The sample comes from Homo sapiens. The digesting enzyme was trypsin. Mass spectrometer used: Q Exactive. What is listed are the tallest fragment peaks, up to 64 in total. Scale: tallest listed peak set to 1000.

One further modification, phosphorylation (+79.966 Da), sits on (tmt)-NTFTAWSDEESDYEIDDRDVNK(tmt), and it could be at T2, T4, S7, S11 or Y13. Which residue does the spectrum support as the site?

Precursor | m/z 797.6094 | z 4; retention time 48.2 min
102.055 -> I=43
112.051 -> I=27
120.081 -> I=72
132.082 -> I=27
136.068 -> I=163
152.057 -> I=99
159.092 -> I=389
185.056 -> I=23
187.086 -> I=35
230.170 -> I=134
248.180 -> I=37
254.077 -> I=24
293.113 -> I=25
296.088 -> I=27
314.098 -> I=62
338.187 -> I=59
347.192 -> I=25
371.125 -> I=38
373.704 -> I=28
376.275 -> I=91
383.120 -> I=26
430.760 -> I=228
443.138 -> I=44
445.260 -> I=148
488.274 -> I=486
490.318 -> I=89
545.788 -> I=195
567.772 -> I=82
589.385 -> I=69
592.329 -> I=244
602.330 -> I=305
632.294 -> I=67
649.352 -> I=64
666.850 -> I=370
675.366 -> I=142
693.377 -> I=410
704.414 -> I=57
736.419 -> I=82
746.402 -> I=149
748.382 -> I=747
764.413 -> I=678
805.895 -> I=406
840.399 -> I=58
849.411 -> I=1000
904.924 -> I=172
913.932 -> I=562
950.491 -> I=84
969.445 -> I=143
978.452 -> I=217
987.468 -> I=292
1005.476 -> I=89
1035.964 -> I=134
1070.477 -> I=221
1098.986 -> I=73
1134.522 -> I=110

b4 at 693.377, b5 at 764.413 and b6 at 950.491 can be explained by S7 but not by T4. When tested against y12²⁺ at 849.411, y13²⁺ at 913.932 and y14²⁺ at 978.452, the placement at S7 holds and the placement at S11 does not. Putting the modification on S7 matches b3 at 592.329, b4 at 693.377 and b5 at 764.413; putting it on T2 does not. The peptide is (tmt)-NTFTAWS(ph)DEESDYEIDDRDVNK(tmt), with the modification on S7.

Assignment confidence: near certain
Fragment assignments:
849.411  y12²⁺
748.382  y10²⁺
764.413  b5
913.932  y13²⁺
488.274  y6²⁺
693.377  b4
805.895  y11²⁺
159.092  immonium W
666.850  y9²⁺
602.330  y8²⁺
592.329  b3
430.760  y5²⁺
1070.477  y16-H3PO4²⁺
978.452  y14²⁺
545.788  y7²⁺
904.924  y13-H2O²⁺
746.402  b5-H2O
445.260  b2
969.445  y14-H2O²⁺
675.366  b4-H2O
1035.964  y15²⁺
230.170  intact tag
376.275  y1
490.318  y2
950.491  b6
736.419  a5
120.081  immonium F
589.385  y3
840.399  y12-H2O²⁺
704.414  y4
102.055  immonium E
293.113  int YE